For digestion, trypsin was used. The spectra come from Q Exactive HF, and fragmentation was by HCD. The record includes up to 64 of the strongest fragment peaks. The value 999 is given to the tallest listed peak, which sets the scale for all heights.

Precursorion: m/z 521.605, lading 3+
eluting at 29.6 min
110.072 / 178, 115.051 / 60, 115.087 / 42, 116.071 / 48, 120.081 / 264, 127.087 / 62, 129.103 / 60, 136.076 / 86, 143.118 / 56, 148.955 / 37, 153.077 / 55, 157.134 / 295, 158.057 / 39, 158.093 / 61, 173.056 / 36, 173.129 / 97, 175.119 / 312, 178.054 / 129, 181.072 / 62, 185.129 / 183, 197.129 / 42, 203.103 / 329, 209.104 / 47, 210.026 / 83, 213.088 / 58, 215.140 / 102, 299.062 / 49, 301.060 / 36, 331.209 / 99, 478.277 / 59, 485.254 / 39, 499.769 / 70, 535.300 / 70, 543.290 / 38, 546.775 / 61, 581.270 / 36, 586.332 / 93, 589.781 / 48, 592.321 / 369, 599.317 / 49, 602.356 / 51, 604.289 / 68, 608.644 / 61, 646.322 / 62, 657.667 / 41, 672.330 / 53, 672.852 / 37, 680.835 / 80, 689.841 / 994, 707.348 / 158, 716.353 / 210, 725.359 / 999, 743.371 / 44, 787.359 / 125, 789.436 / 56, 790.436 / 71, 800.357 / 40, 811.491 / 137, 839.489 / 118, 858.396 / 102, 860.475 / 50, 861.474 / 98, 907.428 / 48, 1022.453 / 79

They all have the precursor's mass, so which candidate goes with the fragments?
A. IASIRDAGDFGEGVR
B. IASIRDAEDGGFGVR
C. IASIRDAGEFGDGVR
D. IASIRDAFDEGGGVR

B - IASIRDAEDGGFGVR. Matched b and y ions stand at 9 for A, 13 for B, 9 for C and 9 for D.

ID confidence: high
Marked peaks:
115.05 internal-GG
120.08 Imm-F
157.13 a2
158.09 y1-NH3
173.06 internal-DG
175.12 y1
185.13 b2
331.21 y3
478.28 y4
535.30 y5
581.27 y11-NH3(2+)
589.78 y11(2+)
592.32 y6
646.32 y12(2+)
680.84 y13-H2O(2+)
689.84 y13(2+)
707.35 y7
716.35 y14-H2O(2+)
725.36 y14(2+)
907.43 y9
1022.45 y10